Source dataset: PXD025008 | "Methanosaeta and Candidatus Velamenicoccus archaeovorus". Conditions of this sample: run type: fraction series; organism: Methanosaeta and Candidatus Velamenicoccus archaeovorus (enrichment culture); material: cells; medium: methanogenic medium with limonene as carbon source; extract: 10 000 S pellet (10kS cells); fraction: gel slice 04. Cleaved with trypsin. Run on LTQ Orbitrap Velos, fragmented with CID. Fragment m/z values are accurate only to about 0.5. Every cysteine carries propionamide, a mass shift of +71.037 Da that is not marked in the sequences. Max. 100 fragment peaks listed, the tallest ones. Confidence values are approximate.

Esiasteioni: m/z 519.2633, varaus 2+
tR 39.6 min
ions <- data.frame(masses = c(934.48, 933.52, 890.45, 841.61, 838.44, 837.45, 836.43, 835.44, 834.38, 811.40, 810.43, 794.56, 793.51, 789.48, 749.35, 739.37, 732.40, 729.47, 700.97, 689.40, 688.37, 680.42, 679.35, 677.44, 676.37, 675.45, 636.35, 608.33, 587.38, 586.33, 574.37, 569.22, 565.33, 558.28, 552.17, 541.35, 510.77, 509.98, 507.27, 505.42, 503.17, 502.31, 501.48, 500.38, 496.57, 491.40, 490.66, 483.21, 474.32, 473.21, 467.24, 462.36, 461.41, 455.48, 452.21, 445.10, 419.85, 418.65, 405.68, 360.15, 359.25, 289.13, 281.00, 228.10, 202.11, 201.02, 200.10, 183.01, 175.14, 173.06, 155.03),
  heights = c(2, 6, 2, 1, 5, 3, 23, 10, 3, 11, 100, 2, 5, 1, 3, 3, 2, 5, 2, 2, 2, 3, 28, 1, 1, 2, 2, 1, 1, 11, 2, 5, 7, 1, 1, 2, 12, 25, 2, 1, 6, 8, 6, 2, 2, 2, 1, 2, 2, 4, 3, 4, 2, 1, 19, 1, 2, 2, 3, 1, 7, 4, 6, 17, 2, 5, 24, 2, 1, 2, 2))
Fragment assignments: y2 +NR at 289.13, y3 +Y at 452.21, y4 +L at 565.33, y5 +N at 679.35, y6 +M at 810.43, y6 2+ at 405.68, y7 2+ +I at 462.36, b2 +NI at 228.10, b3 +M at 359.25, b4 +N at 473.21, b5 +L at 586.33, b6 +Y at 749.35, b5-NH3 at 569.22, b6-NH3 at 732.40, a2 at 200.10, a7 at 835.44, precursor-H2O 2+ at 509.98, b3 isotope at 360.15, b5 isotope at 587.38, y5 isotope at 680.42, y6 isotope at 811.40
Proposed sequence: NIMNLYNR (confidence 99%)
Precursor mass error: -0.3 ppm
Share of listed intensity explained: 65%
Bond coverage: 6 of 7
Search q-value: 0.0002
Order not fixed by the main ion series: N7-R8